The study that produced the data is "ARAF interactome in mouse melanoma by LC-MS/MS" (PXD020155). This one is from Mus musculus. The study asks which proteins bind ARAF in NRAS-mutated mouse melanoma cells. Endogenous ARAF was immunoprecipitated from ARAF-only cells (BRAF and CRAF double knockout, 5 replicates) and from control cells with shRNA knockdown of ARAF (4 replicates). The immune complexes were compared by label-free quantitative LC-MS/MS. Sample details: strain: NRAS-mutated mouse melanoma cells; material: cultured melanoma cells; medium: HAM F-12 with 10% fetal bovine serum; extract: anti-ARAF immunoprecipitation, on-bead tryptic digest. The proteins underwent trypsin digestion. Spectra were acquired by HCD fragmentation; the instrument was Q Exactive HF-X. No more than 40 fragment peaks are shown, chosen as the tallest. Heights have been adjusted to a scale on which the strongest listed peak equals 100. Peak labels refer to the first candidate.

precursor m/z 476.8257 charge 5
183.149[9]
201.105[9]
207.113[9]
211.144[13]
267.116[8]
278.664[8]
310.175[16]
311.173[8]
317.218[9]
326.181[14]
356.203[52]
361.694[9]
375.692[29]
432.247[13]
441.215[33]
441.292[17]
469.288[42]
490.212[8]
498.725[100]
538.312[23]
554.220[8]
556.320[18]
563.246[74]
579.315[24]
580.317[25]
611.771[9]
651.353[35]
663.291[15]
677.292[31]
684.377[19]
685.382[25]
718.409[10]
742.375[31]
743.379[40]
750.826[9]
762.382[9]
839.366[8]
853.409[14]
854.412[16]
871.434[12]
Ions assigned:
y(2)	310.175
y(3)	441.215
y(5)	651.353
y(5)++	326.181
b(5)++	311.173
b(6)++	375.692
b(8)++	498.725
b(9)++	563.246
b(10)++	611.771
b(11)++	677.292
b(12)++	750.826
y(6)-NH3	762.382
b(8)-NH3++	490.212
internal-PL-CO	183.149
internal-PL	211.144
Best hit: RRGHNEMDEPMFTQPLMYK
Reliability: 0.99
Mods: none
Chemical formula: C102H158N30O30S3
Calculated monoisotopic mass: 2379.0922 Da
Backbone bonds with an ion: 10 of 18
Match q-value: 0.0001
Protein: 2-oxoglutarate dehydrogenase-like, mitochondrial (Ogdhl, E9Q7L0)
Observed mass: 2379.092 Da
Order not fixed by the main ion series: R1-N5, M7-D8, T13-Q14, P15-L16, Y18-K19
Likely also present: RAQLSQYFDAVK (3+), giving y(3) 317.218, b(3) 356.203, y(4) 432.247, b(4) 469.288, b(5) 556.320, y(5) 579.315, b(6) 684.377, y(6) 742.375